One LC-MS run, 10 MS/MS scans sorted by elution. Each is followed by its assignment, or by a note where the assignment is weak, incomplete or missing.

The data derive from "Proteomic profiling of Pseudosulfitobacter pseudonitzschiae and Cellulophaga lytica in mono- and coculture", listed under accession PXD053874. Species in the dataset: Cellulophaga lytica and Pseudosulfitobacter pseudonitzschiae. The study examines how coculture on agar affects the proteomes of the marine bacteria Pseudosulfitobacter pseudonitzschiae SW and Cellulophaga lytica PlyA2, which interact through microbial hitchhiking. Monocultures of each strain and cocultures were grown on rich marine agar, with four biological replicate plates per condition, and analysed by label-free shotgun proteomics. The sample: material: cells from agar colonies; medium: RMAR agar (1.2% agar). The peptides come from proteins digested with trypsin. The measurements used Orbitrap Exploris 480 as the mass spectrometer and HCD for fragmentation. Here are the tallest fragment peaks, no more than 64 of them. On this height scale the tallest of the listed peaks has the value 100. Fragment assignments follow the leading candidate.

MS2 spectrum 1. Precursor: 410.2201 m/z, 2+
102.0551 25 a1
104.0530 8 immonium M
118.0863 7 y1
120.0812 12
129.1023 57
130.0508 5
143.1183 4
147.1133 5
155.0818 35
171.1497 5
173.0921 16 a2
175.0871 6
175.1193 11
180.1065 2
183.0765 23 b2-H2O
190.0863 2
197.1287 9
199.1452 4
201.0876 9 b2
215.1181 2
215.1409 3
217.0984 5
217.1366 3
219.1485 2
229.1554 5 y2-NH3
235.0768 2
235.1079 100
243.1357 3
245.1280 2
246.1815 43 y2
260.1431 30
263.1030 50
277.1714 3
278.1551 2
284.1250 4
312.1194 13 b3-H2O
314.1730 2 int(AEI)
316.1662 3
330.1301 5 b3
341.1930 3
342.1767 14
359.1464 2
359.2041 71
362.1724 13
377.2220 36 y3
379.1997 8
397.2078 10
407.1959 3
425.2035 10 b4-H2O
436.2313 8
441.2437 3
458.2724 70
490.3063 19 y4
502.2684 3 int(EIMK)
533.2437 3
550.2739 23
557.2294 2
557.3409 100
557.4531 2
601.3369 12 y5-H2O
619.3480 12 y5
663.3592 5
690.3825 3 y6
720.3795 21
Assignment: EAEIMKV (confident, 99%)
PTMs: none | Formula: C35H62N8O12S | Monoisotopic mass: 818.4208 Da
Another precursor seems to contribute: DFVVPSR, 2+, precursor 410.22. Ions: y1 175.1193, b2 263.1030, y3 359.2041, b3 362.1724, y4 458.2724, y5 557.3409

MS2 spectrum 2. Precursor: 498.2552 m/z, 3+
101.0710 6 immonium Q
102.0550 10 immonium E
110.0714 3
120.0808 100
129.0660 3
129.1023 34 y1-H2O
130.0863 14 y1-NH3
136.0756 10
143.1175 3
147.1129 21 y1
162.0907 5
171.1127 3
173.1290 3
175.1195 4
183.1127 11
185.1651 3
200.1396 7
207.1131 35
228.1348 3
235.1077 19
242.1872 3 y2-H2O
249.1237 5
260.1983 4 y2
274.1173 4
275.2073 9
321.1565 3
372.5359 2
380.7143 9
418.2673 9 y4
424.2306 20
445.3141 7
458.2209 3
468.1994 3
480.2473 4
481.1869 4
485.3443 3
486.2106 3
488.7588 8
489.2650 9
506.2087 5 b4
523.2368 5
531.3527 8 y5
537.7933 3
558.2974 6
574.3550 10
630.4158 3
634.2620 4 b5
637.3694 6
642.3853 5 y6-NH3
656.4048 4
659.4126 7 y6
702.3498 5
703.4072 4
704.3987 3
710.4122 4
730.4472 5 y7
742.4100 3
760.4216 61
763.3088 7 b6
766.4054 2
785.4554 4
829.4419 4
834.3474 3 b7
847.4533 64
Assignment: KMDMQEAQLSAIK (probable, 90%)
PTMs: none | Formula: C62H109N17O21S2 | Monoisotopic mass: 1491.7425 Da

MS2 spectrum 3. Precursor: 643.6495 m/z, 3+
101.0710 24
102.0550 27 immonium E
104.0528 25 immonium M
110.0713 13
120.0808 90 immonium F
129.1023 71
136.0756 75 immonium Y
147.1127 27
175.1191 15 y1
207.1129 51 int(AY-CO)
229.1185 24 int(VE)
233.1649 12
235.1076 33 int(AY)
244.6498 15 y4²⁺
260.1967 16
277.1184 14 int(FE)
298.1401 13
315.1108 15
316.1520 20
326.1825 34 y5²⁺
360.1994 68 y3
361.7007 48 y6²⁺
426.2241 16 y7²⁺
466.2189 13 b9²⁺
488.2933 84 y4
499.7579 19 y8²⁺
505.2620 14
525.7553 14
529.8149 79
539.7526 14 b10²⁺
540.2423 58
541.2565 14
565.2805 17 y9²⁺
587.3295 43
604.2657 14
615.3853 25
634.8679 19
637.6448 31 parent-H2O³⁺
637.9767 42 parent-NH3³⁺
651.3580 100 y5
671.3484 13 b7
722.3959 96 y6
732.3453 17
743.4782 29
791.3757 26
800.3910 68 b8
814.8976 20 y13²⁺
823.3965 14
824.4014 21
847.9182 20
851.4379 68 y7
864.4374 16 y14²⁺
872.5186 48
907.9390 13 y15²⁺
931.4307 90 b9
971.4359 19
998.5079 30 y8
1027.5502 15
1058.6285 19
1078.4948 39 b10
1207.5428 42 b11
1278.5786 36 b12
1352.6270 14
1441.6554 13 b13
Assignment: GGSVDRVEMFEAYKANR (confident, 99%)
PTMs: none | Formula: C82H129N25O27S | Monoisotopic mass: 1927.9210 Da

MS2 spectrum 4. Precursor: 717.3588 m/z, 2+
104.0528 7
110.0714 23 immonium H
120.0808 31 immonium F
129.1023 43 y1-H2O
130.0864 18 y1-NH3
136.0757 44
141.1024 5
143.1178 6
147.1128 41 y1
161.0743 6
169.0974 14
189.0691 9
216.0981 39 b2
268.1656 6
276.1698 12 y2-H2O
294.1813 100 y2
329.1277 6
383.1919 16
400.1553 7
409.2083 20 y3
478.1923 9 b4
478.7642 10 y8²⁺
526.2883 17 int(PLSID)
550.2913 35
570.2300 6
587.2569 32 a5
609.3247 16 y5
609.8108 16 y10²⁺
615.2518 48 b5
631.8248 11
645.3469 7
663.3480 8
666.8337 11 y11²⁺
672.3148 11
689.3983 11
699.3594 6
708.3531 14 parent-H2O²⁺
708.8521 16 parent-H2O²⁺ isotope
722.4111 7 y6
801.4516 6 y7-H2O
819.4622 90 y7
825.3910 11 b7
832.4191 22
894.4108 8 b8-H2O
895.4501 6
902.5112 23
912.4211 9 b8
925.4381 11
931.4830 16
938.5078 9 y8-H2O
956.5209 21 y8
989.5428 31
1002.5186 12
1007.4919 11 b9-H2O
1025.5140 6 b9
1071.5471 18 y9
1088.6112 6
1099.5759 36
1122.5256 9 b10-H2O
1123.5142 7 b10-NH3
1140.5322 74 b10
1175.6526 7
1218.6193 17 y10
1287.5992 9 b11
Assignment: TNFDHPLSIDFK (confident, 99%)
PTMs: none | Formula: C66H96N16O20 | Monoisotopic mass: 1432.6987 Da

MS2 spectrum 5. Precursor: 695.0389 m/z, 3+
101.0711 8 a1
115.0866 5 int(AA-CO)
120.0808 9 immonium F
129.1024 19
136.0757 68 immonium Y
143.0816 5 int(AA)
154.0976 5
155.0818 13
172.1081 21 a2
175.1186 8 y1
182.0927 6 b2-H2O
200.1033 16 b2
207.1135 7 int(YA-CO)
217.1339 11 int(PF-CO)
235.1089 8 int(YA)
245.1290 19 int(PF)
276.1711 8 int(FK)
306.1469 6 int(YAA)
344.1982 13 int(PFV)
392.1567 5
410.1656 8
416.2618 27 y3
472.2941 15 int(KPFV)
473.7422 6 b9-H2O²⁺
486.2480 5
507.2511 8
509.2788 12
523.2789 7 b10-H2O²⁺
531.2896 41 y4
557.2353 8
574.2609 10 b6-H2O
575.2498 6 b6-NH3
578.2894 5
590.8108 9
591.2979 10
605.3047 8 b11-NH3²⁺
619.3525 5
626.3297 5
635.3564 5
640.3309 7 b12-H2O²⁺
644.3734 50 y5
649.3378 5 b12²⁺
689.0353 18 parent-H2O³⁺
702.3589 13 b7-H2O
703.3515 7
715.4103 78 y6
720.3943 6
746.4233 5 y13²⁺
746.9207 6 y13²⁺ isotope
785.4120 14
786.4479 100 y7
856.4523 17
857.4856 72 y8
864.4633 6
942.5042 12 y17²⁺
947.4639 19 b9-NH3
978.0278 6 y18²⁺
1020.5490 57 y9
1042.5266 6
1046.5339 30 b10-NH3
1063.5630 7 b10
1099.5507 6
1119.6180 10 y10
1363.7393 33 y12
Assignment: QAGSTFKPFVYAAAIDQLR (confident, 99%)
PTMs: none | Formula: C96H147N25O27 | Monoisotopic mass: 2082.0898 Da

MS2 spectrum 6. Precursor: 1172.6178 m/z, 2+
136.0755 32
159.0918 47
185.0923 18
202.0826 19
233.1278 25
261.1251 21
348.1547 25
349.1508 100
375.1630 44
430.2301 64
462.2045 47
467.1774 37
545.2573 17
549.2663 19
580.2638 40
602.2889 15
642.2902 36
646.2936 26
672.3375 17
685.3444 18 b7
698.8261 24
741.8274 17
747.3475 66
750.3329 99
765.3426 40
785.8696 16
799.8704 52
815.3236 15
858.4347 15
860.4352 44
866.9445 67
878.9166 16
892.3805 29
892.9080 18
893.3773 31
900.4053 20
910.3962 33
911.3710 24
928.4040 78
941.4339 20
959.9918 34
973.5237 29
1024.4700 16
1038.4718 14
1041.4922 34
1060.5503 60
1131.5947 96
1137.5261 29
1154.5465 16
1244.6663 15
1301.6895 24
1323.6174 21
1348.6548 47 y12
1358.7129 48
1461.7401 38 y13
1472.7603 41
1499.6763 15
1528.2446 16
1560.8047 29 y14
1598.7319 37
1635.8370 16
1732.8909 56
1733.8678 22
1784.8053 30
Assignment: IAVTNGEVVITETEQNILDASK (possible, 60%)

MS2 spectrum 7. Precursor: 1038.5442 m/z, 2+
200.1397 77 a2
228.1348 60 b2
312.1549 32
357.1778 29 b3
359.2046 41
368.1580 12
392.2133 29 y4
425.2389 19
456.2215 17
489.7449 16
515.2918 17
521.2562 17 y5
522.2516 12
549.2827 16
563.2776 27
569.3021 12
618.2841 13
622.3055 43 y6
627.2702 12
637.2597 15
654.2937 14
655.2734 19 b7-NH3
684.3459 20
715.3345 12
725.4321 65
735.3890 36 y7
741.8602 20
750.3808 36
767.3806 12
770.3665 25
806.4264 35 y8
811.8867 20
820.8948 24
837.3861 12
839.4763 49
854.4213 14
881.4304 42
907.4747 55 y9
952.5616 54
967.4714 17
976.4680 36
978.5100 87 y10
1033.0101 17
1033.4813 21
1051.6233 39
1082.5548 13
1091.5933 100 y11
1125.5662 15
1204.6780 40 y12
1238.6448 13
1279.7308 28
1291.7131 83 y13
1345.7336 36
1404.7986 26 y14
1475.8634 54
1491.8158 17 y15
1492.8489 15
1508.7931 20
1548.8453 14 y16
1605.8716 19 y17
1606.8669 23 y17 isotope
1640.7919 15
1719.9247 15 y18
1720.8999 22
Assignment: NIENGGSLSIIATALTETGSK (confident, 99%)
PTMs: none | Formula: C87H150N24O34 | Monoisotopic mass: 2075.0746 Da
Another precursor seems to contribute: IVRHEDMPFLEDGTPVDIVLNPLGVPSR, 3+, precursor 1039.22. Ions: y3 359.2046, y5 515.2918, y7 725.4321, y8 839.4763, b7 881.4304, y9 952.5616, y10 1051.6233, b10 1238.6448, y12 1279.7308, y14 1475.8634

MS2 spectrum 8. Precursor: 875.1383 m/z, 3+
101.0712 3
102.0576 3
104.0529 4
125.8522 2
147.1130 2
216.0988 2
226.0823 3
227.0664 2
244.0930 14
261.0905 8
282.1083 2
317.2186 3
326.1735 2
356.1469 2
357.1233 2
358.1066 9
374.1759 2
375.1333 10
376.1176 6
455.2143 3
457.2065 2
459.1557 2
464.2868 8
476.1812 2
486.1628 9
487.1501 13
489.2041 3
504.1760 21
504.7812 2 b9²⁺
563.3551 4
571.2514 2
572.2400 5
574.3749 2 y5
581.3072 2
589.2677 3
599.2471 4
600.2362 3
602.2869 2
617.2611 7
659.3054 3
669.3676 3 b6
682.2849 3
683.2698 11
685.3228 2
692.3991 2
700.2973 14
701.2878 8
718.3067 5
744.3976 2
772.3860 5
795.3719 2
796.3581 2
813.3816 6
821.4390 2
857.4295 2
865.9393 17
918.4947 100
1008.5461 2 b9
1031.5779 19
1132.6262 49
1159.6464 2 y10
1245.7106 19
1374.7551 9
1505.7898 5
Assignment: NVRGELPLEVEDLEDEVLGLKTR (possible, 60%)
Another precursor seems to contribute: QDMEITIPEEVFGIK, 2+, precursor 874.94. Ions: y1 147.1130, b2 244.0930, y3 317.2186, b3 375.1333, y4 464.2868, b4 504.1760, b5 617.2611, y6 692.3991, y8 918.4947, y10 1132.6262, y11 1245.7106, y12 1374.7551

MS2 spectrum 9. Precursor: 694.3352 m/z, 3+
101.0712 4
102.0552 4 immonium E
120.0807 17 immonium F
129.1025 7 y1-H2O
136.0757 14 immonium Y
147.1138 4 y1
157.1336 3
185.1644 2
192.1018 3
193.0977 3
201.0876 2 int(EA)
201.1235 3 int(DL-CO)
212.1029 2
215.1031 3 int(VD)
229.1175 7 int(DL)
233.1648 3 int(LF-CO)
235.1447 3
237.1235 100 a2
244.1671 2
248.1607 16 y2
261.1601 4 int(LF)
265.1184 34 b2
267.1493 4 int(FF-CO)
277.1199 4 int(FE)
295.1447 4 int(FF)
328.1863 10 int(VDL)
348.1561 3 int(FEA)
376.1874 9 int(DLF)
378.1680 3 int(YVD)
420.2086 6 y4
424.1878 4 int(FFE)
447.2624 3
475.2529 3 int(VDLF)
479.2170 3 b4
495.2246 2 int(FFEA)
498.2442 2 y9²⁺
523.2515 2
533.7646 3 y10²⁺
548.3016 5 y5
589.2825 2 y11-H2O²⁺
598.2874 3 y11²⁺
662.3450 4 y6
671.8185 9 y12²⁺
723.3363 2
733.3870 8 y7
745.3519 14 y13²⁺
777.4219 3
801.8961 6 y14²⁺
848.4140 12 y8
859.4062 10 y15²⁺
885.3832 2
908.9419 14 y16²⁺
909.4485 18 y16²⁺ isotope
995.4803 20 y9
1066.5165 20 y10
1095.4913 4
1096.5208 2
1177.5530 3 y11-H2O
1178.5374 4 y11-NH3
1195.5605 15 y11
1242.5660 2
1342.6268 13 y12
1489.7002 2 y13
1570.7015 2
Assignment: TYVDLFFEAFDANKGDTK (confident, 99%)
PTMs: none | Formula: C96H137N21O31 | Monoisotopic mass: 2079.9789 Da

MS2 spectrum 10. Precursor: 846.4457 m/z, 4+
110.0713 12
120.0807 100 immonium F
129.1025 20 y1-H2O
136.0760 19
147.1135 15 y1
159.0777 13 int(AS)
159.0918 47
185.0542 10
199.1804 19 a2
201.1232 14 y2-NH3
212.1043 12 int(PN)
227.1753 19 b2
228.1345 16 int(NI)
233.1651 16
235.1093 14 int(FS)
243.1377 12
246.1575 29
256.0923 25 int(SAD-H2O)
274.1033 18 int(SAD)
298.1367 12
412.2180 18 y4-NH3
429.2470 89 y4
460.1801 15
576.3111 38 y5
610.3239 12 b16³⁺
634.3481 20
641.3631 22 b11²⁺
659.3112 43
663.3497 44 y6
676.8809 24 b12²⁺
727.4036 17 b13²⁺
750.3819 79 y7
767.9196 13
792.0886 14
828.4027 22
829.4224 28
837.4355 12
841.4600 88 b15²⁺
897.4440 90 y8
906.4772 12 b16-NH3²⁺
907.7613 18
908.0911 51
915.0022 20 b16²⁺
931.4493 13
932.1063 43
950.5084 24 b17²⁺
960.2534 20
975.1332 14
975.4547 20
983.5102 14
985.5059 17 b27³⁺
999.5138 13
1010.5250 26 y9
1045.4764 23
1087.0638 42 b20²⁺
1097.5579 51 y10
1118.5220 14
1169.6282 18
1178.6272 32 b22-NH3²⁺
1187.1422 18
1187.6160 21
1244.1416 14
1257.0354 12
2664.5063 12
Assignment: IIKDKVNNNIEATLDFASADLSLFSSFPNAK (confident, 99%)
PTMs: none | Formula: C152H240N38O49 | Monoisotopic mass: 3381.7456 Da